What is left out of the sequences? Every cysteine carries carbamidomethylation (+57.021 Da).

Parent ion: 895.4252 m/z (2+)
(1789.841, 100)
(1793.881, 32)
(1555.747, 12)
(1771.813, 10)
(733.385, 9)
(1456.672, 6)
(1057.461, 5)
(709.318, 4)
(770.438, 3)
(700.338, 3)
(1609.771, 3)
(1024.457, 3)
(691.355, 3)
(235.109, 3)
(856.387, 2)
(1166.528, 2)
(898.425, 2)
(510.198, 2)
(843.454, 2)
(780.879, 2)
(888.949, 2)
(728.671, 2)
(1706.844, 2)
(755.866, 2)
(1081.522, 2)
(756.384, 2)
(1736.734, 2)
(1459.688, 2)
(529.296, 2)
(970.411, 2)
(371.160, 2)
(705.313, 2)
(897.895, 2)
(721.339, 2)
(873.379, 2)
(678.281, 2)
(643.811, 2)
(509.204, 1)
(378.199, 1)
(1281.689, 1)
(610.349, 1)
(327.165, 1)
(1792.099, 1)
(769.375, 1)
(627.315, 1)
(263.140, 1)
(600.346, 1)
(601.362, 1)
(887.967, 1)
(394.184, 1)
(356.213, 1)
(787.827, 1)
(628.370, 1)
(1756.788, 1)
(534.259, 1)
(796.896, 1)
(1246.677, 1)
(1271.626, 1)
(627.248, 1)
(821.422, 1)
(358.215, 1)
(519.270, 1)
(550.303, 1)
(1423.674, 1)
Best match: AYVGQK(+86.04)SNFTVDCSK (90%)
PTMs: hydroxyisobutyrylation on K6; Elemental formula: C77H120N20O27S; Calculated monoisotopic mass: 1788.8352 Da; Error: +0.3 ppm; Intensity explained: 54%; Bond coverage: 7 of 14; Observed mass: 1788.836 Da; Order not fixed by the main ion series: A1-Y2, Q5-K6, S7-N8, T10-V11, D12-K15
Fragment matches: 1789.841: prec; 1555.747: y13; 733.385: b6; 1456.672: y12; 1057.461: y9; 709.318: y6; 700.338: y11^2; 235.109: b2; 856.387: y7; 1081.522: b9; 509.204: y4; 769.375: y13-H2O^2

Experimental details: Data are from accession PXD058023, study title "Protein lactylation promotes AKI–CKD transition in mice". Sample species: Mus musculus. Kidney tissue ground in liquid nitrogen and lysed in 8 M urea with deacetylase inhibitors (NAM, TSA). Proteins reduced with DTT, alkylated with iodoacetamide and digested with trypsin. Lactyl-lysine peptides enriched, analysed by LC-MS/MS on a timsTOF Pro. Experimental condition: material: kidney. The proteins had been digested by trypsin. The instrument was timsTOF Pro. The peak lists were processed by MaxQuant, which moves fragments of known charge to their 1+ m/z.